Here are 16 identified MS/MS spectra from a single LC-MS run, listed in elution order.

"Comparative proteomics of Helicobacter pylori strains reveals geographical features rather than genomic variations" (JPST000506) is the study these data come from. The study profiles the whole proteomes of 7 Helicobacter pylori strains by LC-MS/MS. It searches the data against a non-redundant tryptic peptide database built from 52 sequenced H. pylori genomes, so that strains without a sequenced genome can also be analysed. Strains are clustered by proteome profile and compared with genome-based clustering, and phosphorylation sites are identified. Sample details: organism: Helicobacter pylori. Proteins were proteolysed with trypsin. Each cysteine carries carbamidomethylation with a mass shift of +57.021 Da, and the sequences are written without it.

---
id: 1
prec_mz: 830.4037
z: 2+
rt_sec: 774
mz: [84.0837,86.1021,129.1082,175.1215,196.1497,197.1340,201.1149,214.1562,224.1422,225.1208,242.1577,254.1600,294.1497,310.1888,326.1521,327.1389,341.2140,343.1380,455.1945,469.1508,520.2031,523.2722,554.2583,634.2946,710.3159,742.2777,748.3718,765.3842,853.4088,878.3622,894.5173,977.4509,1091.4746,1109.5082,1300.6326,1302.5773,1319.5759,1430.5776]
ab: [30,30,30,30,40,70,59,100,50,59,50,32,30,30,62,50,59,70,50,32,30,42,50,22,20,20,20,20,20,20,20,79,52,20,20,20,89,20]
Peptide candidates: {"QLVPMNPDNQVNYK": 0.90}
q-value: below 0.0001
Peaks accounted for:
* 214.16 = a2
* 224.14 = b2-18
* 225.12 = b2-17
* 242.16 = b2
* 341.21 = b3
* 343.14 = PMN internal
* 523.27 = y4
* 634.29 = y5-17
* 748.37 = y6-17
* 765.38 = y6
* 878.36 = b8-17
* 977.45 = y8
* 1091.47 = y9
* 1302.58 = y11-17
* 1319.58 = y11

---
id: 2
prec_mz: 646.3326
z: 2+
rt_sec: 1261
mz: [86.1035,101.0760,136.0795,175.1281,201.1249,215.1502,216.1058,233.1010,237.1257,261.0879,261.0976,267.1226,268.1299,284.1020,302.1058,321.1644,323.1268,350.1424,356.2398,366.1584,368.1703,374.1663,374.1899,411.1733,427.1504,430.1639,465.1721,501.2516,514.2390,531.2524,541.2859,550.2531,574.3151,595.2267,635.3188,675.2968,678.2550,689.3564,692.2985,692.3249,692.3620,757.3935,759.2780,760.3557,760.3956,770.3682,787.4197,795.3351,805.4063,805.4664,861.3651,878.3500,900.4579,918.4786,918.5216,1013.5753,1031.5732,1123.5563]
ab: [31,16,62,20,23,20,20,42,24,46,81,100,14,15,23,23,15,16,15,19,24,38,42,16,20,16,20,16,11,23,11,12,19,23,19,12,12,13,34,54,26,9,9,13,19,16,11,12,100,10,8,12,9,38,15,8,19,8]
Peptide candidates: {"MELILGSQSSAR": 0.90}
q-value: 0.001 | Source protein: Nucleoside triphosphate pyrophosphatase (jhp_1161, Q9ZJY6)
Peaks accounted for:
* 261.09 = b2
* 374.17 = b3
* 531.25 = y5-17
* 675.30 = y7-17
* 692.32 = y7
* 805.41 = y8
* 1013.58 = y10-18
* 1031.57 = y10

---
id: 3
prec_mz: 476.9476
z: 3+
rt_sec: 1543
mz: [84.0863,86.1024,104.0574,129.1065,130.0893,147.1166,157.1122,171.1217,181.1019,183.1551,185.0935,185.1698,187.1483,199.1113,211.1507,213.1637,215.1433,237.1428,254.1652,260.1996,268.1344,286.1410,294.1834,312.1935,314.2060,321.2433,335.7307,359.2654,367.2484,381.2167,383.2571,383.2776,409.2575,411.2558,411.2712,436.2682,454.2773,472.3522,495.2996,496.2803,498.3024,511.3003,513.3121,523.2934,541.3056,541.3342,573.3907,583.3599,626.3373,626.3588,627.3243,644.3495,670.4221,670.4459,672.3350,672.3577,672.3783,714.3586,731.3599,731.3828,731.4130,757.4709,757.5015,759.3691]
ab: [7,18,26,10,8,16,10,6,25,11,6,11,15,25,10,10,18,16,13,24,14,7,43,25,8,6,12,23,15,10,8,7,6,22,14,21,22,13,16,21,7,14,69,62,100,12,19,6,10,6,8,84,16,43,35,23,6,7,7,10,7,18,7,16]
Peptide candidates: {"RPLSSMSPTIVLK": 0.99}
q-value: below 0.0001
Peaks accounted for:
* 130.09 = y1-17
* 147.12 = y1
* 237.14 = b2-17
* 254.17 = b2
* 260.20 = y2
* 268.13 = SPT-18 internal
* 286.14 = SPT internal
* 294.18 = PTI-18 internal
* 312.19 = PTI internal
* 314.21 = TIV internal
* 335.73 = y6^2+
* 359.27 = y3
* 367.25 = b3
* 411.26 = PTIV internal
* 436.27 = b4-18
* 454.28 = b4
* 472.35 = y4
* 513.31 = a5
* 523.29 = b5-18
* 541.31 = b5
* 573.39 = y5
* 644.35 = a6
* 670.45 = y6
* 672.36 = b6
* 731.38 = a7
* 757.47 = y7
* 759.37 = b7

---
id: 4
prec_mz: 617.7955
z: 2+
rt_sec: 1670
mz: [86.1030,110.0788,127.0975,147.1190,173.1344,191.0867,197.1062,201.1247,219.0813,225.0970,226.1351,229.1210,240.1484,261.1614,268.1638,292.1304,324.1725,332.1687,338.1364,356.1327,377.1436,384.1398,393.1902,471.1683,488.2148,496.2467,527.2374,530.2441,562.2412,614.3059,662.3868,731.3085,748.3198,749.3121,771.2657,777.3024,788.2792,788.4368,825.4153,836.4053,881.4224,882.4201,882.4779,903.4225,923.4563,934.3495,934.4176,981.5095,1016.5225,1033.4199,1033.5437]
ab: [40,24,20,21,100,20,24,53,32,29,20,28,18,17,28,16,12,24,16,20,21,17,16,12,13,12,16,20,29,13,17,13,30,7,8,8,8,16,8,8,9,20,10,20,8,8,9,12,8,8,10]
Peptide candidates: {"M(ox)ALDLLGDENK": 0.99}
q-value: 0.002
Peaks accounted for:
* 147.12 = y1
* 191.09 = a2
* 219.08 = b2
* 261.16 = y2
* 268.16 = b3-64
* 332.17 = b3
* 488.21 = y4-17
* 562.24 = y5
* 788.44 = y7
* 903.42 = y8
* 1016.52 = y9

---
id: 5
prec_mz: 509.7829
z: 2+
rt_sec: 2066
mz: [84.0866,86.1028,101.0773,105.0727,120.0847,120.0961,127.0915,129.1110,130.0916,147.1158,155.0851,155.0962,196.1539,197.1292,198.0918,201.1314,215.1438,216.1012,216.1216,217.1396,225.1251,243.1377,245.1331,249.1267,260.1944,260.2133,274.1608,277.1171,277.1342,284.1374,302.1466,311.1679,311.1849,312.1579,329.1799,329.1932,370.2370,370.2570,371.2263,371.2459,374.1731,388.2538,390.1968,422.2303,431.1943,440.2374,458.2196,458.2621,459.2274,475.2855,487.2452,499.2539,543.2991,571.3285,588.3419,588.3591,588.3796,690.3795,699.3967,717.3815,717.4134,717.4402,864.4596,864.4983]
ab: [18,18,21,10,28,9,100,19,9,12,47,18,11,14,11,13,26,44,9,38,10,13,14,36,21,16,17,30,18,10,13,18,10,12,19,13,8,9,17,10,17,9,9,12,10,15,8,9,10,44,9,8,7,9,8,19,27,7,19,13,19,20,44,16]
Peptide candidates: {"GPFEISQIK": 0.99}
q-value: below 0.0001 | Source protein: tRNA U34 carboxymethyltransferase (cmoB, O25173)
Peaks accounted for:
* 127.09 = a2
* 147.12 = y1
* 155.09 = b2
* 260.19 = y2
* 274.16 = a3
* 284.14 = b3-18
* 302.15 = b3
* 311.17 = ISQ-18 internal
* 329.18 = ISQ internal
* 371.23 = y3-17
* 374.17 = PFE internal
* 388.25 = y3
* 390.20 = FEI internal
* 431.19 = b4
* 458.22 = EISQ internal
* 458.26 = y4-17
* 475.29 = y4
* 571.33 = y5-17
* 588.38 = y5
* 699.40 = y6-18
* 717.41 = y6
* 864.50 = y7

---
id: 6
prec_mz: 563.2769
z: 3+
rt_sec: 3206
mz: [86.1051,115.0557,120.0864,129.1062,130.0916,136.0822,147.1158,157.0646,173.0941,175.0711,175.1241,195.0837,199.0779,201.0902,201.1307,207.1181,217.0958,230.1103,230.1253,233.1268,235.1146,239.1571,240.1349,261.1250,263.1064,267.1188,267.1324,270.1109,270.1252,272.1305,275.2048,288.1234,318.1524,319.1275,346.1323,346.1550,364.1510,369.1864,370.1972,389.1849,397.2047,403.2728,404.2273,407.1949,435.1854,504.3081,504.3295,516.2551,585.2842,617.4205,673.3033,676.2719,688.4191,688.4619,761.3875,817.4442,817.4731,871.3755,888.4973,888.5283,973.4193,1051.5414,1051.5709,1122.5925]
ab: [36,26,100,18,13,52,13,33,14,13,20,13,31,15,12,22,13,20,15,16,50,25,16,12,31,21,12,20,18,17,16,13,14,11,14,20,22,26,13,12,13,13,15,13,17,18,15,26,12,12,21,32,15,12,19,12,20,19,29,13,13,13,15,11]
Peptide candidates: {"SDFDTAYAEALTQKK": 0.90}
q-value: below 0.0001
Peaks accounted for:
* 147.12 = y1
* 175.07 = a2
* 275.20 = y2
* 403.27 = y3
* 504.31 = y4
* 617.42 = y5
* 688.42 = y6
* 817.47 = y7
* 871.38 = b8
* 888.53 = y8
* 1051.57 = y9
* 1122.59 = y10

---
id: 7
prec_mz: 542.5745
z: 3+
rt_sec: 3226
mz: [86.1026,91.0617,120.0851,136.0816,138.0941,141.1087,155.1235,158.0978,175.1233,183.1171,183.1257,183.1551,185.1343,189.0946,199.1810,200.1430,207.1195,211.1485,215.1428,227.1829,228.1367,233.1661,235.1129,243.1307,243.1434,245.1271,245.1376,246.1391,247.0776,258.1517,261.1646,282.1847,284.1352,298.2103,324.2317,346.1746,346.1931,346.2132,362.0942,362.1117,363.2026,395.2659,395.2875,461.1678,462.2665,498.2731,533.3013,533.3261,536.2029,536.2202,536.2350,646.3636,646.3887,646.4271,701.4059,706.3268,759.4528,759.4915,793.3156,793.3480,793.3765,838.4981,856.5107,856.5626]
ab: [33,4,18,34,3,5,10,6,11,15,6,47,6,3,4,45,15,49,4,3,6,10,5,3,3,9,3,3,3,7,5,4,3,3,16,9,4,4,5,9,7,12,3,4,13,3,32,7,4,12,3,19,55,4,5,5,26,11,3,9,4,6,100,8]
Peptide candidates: {"MDDVCLVSGIGCSGR": 0.90}
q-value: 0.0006
Peaks accounted for:
* 158.10 = y1-17
* 175.12 = y1
* 247.08 = b2
* 362.09 = b3
* 461.17 = b4
* 536.22 = y5
* 706.33 = y7
* 793.35 = y8
Likely co-fragmented peptide: NLPLIAVTSR, 2+, precursor 542.33. Ions: b2 228.14, y3 363.20, y4 462.27, y5 533.30, y6 646.39, y8 856.51

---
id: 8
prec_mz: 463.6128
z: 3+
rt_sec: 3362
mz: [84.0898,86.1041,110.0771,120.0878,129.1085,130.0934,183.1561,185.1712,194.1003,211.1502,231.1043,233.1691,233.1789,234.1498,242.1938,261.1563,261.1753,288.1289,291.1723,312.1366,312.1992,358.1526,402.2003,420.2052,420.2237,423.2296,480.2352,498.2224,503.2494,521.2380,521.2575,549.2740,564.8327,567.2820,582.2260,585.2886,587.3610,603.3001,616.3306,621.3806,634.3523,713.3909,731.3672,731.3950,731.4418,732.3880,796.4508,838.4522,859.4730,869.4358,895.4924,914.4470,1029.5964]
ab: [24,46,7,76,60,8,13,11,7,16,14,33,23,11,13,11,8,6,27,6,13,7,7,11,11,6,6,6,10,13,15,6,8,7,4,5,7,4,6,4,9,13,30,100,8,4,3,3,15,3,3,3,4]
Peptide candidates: {"FLVGLKPLTEGSK": 0.99}
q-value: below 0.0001
Peaks accounted for:
* 233.17 = a2
* 234.15 = y2
* 261.16 = b2
* 291.17 = y3
* 402.20 = y4-18
* 420.21 = y4
* 503.25 = y5-18
* 521.26 = y5
* 564.83 = y11^2+
* 585.29 = PLTEGS internal
* 616.33 = y6-18
* 621.38 = y12^2+
* 634.35 = y6
* 713.39 = y7-18
* 731.40 = y7
* 732.39 = y7 M+1
* 859.47 = y8
* 1029.60 = y10

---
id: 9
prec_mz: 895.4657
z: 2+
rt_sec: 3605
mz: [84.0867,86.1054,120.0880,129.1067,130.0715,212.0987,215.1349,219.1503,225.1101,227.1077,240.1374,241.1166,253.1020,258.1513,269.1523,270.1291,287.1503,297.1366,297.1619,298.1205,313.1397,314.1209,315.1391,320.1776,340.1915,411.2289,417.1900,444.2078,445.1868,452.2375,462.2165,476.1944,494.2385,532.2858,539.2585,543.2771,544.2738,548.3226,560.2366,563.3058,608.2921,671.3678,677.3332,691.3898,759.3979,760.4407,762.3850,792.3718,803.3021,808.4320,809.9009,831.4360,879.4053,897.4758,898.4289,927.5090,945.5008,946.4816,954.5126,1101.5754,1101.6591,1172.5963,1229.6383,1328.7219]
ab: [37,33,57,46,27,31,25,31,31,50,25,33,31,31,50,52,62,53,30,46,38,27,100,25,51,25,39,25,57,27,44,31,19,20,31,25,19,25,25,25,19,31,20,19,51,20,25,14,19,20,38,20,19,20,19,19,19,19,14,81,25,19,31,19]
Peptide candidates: {"QWFVKPEIAQSSIEK": 0.99}
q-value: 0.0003 | Source protein: Valine--tRNA ligase (valS, P56000)
Peaks accounted for:
* 258.15 = y2-18
* 287.15 = a2
* 297.14 = b2-18
* 298.12 = b2-17
* 315.14 = b2
* 417.19 = SSIE internal
* 444.21 = b3-18
* 445.19 = b3-17
* 462.22 = b3
* 494.24 = y9-17^2+
* 543.28 = b4-18
* 544.27 = b4-17
* 563.31 = y5
* 671.37 = b5-18
* 762.39 = y7
* 831.44 = y14^2+
* 897.48 = b7-18
* 898.43 = b7-17
* 1101.58 = y10
* 1229.64 = y11
* 1328.72 = y12

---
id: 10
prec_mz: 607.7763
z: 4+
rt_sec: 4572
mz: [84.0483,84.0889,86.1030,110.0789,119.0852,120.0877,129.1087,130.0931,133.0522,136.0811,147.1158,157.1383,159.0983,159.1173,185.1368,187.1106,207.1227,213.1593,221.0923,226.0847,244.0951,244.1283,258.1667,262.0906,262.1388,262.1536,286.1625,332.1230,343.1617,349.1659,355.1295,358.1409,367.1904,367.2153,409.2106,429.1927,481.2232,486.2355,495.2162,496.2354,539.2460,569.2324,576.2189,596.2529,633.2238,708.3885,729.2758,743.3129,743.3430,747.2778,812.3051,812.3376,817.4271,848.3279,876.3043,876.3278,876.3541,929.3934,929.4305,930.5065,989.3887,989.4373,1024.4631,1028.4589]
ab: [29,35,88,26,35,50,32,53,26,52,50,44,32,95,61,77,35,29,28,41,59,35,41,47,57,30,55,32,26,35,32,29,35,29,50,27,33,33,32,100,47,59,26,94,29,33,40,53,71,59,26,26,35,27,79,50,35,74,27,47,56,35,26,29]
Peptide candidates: {"M(ox)AGHYGNELVTCQNEVLSFDK": 0.99}
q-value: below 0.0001 | Source protein: Large ribosomal subunit protein uL3 (rplC, P56031)
Peaks accounted for:
* 147.12 = y1
* 244.13 = y2-18
* 262.14 = y2
* 343.16 = NEV internal
* 349.17 = b4-64
* 409.21 = y3
* 429.19 = AGHY internal
* 495.22 = b9^2+
* 496.24 = y4
* 576.22 = b5
* 633.22 = b6
* 708.39 = y6
* 729.28 = b7-18
* 747.28 = b7
* 812.34 = b8-64
* 848.33 = a8
* 876.33 = b8
* 989.44 = b9

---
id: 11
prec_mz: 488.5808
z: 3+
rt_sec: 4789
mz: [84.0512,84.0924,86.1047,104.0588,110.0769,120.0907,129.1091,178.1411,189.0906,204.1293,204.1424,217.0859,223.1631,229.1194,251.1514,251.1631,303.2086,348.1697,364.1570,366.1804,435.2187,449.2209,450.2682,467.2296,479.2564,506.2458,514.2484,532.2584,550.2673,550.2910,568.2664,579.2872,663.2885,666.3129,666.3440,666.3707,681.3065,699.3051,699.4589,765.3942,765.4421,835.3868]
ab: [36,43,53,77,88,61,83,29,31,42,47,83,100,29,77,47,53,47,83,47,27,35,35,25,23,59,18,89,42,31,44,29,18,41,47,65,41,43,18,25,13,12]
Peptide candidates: {"HLDTTMVSEFVGK": 0.99}
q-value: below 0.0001 | Source protein: Putative methylthiotransferase HP_0285 (HP_0285, P56130)
Peaks accounted for:
* 204.13 = y2
* 223.16 = a2
* 251.15 = b2
* 303.21 = y3
* 348.17 = b3-18
* 366.18 = b3
* 449.22 = b4-18
* 450.27 = y4
* 467.23 = b4
* 550.27 = b5-18
* 568.27 = b5
* 666.34 = y6
* 681.31 = b6-18
* 699.31 = b6
* 765.39 = y7

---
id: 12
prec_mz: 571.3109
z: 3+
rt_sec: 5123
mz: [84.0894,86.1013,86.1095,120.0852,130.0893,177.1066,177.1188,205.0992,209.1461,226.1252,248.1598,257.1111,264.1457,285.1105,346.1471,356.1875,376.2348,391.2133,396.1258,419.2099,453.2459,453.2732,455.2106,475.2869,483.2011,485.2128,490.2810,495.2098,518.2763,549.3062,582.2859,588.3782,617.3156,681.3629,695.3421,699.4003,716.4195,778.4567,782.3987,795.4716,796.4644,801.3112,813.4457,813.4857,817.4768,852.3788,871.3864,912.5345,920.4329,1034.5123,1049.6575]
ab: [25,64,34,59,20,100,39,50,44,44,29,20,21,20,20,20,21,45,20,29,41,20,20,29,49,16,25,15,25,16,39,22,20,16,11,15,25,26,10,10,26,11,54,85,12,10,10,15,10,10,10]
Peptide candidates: {"GFLPTM(ox)HVPQLNLTK": 0.99}
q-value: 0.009
Peaks accounted for:
* 130.09 = y1-17
* 177.11 = a2
* 205.10 = b2
* 248.16 = y2
* 346.15 = PTM(ox) internal
* 356.19 = QLN internal
* 453.25 = PQLN internal
* 475.29 = y4
* 483.20 = PTM(ox)H internal
* 485.21 = TM(ox)HV internal
* 588.38 = y5
* 699.40 = y6-17
* 716.42 = y6
* 795.47 = y7-18
* 796.46 = y7-17
* 813.49 = y7
* 912.53 = y8

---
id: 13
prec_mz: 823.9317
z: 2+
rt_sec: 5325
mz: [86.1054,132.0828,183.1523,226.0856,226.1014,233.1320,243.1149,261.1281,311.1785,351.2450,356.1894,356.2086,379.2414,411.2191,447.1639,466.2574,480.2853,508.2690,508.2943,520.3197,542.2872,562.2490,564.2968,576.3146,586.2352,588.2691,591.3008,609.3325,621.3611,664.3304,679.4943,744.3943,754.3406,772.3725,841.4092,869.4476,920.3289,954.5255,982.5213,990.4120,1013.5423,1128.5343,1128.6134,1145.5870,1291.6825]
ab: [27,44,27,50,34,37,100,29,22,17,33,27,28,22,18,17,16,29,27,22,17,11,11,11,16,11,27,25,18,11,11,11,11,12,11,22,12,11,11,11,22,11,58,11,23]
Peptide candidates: {"NQIYPPLAETPYIK": 0.90}
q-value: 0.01 | Source protein: Peptide transporter CstA (cstA, Q9ZK47)
Peaks accounted for:
* 226.09 = b2-17
* 243.11 = b2
* 356.19 = b3
* 411.22 = y7^2+
* 508.27 = PPLAE internal
* 520.32 = y4
* 621.36 = y5
* 1013.54 = y9-18
* 1128.61 = y10
* 1291.68 = y11

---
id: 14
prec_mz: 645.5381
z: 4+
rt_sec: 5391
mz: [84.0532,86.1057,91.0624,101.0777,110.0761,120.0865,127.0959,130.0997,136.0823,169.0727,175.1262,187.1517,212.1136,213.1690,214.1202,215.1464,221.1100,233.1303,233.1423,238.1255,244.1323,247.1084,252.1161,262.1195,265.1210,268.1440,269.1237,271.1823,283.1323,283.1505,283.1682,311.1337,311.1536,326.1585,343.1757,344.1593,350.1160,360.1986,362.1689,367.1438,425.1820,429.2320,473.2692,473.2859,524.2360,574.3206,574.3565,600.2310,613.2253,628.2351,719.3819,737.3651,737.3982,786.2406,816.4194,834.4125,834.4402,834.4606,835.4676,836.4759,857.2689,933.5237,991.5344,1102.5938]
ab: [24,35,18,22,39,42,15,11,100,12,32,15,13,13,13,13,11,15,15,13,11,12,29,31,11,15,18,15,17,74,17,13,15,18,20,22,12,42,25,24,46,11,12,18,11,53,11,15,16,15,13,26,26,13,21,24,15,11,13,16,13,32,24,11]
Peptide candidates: {"YFNVAGACMHNDYTTPYTLGQR": 0.90}
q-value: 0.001
Peaks accounted for:
* 283.15 = a2
* 311.13 = b2
* 343.18 = y3-17
* 344.16 = TPY-18 internal
* 360.20 = y3
* 362.17 = TPY internal
* 425.18 = b3
* 473.29 = y4
* 524.24 = b4
* 574.32 = y5
* 719.38 = y6-18
* 737.40 = y6
* 816.42 = y7-18
* 834.44 = y7

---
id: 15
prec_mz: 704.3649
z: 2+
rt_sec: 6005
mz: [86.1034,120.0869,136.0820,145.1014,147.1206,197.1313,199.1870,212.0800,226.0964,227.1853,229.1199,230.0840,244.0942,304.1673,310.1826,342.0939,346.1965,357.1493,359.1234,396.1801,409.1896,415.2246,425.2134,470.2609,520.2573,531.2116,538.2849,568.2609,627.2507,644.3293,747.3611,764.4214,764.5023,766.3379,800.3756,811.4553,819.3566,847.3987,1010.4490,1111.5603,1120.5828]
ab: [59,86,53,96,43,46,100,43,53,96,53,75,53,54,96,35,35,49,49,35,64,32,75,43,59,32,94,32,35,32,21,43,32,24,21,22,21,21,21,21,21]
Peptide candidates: {"TADNEIILLDYK": 0.90}
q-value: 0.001
Peaks accounted for:
* 145.10 = a2
* 147.12 = y1
* 310.18 = y2
* 359.12 = DNE internal
* 425.21 = y3
* 470.26 = NEII internal
* 520.26 = y4-18
* 531.21 = b5
* 538.28 = y4
* 627.25 = b6-17
* 1120.58 = y9

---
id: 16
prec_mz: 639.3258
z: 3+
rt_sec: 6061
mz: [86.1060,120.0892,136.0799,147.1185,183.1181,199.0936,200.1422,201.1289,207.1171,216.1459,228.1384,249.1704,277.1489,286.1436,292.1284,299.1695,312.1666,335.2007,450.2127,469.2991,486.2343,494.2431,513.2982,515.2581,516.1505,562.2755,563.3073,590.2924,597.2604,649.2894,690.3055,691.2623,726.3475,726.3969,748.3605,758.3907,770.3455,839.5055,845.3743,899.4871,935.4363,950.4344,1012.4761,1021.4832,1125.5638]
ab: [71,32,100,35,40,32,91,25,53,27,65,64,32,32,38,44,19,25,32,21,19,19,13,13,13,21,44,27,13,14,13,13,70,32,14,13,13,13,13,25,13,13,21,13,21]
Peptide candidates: {"NIAYEISNGDIYLDTSK": 0.90}
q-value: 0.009 | Source protein: Cysteinyl-tRNA synthetase (cysS, Q8GJS0)
Peaks accounted for:
* 136.08 = Y immonium
* 147.12 = y1
* 200.14 = a2
* 228.14 = b2
* 286.14 = GDI internal
* 299.17 = b3
* 335.20 = y3
* 450.21 = y4
* 563.31 = y5
* 726.35 = y6
* 1125.56 = y10